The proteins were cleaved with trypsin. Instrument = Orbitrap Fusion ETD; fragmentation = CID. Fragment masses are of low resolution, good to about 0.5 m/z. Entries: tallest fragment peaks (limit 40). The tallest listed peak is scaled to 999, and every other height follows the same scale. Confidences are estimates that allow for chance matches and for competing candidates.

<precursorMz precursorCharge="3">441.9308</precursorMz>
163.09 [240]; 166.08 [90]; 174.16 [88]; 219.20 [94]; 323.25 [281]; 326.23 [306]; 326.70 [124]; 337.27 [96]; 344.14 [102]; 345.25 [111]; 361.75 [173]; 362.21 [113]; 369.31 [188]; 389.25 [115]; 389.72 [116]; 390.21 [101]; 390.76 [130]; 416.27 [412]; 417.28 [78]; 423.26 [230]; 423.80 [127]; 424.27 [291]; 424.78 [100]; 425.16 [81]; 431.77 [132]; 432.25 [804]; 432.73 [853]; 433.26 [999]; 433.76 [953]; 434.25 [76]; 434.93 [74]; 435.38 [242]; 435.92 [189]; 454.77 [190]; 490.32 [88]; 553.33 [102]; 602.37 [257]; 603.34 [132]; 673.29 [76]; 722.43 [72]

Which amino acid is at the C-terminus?
Arginine (R).

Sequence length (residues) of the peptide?
A total of 9 residues.

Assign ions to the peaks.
[(219.20, "b2"), (326.23, "b3²⁺"), (337.27, "y6²⁺"), (345.25, "y3"), (361.75, "b4²⁺"), (416.27, "y4"), (417.28, "y4+i"), (454.77, "b5²⁺"), (490.32, "b6²⁺"), (553.33, "y7²⁺"), (602.37, "y5"), (603.34, "y5+i"), (673.29, "y6"), (722.43, "b4")]

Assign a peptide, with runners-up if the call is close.
AFK[iTRAQ8plex]AWAVAR
P(correct): 99%

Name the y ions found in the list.
y3, y4, y5, y6 and y7.

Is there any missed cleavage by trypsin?
1; cleavage was missed after K3.

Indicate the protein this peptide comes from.
Albumin (ALB, P02768), residues 234 to 242.